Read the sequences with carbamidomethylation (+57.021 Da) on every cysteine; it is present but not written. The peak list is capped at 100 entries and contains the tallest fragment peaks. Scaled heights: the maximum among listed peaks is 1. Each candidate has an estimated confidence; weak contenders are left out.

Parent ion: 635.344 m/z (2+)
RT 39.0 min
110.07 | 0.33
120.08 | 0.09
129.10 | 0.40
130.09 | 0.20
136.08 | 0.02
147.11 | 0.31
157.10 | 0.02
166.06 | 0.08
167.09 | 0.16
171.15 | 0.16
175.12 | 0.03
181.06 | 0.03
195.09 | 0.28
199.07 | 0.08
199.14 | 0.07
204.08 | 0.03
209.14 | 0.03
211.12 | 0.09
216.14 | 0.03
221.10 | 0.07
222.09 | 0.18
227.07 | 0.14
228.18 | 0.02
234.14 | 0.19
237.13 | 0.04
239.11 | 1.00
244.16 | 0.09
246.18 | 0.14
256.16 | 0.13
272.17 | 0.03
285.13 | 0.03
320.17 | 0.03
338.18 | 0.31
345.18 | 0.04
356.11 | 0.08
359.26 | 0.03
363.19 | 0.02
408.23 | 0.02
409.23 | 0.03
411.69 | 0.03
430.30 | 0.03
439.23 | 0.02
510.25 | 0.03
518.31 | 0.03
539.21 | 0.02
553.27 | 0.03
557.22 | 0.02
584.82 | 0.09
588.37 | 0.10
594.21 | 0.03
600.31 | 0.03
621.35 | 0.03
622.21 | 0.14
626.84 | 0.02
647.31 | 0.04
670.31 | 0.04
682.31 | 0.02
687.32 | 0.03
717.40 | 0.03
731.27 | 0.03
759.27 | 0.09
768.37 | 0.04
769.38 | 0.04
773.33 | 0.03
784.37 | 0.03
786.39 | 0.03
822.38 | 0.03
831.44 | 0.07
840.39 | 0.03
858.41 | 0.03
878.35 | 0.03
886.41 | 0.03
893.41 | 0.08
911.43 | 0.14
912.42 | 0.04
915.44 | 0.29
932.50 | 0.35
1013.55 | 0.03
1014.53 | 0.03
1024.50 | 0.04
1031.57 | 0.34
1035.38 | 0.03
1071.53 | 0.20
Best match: THVTNEGTALVK
Confidence: 99%
Also possible: none
Modifications: none | Elemental formula: C54H92N16O19 | Calculated monoisotopic mass: 1268.6725 Da | Matched intensity: 56% | Backbone bonds with an ion: 10 of 11 | Measured neutral mass: 1268.673 Da
Labelled peaks: 147.11: y1, 246.18: y2, 359.26: y3, 430.30: y4, 588.37: y6, 717.40: y7, 831.44: y8, 932.50: y9, 1031.57: y10, 584.82: y11(2+), 239.11: b2, 338.18: b3, 439.23: b4, 553.27: b5, 682.31: b6, 840.39: b8, 911.43: b9, 1024.50: b10, 129.10: y1-H2O, 130.09: y1-NH3, 1013.55: y10-H2O, 1014.53: y10-NH3, 221.10: b2-H2O, 320.17: b3-H2O, 822.38: b8-H2O, 411.69: b8-H2O(2+), 893.41: b9-H2O, 211.12: a2, 209.14: int HV-CO, 237.13: int HV, 110.07: H immonium

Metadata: enzyme=trypsin. What were the spectra measured on? Q Exactive.